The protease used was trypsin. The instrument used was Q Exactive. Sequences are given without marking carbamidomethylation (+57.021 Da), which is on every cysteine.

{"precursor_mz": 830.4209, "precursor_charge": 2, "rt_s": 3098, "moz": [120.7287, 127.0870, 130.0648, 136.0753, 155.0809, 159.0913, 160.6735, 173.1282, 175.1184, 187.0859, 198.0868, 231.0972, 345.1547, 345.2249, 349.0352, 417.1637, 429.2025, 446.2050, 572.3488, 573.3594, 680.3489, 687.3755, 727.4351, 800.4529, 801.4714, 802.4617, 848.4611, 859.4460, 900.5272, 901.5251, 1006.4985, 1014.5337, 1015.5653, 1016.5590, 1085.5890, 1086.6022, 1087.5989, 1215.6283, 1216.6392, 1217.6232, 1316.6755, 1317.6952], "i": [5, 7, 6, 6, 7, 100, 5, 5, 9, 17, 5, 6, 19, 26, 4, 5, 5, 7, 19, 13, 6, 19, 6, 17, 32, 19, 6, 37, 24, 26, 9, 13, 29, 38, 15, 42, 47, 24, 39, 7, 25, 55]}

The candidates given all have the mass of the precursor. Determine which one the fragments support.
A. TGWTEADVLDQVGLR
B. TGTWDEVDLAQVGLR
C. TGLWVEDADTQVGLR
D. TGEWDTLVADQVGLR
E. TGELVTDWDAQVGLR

Choose A, TGWTEADVLDQVGLR. b and y ions matched in the spectrum: 8 for A, 4 for B, 3 for C, 4 for D and 3 for E.

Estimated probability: 99%
Identified fragments:
y1 175.1184
y3 345.2249
y5 572.3488
y6 687.3755
y7 800.4529
y10 1085.5890
b3 345.1547
b4 446.2050
imm. W 159.0913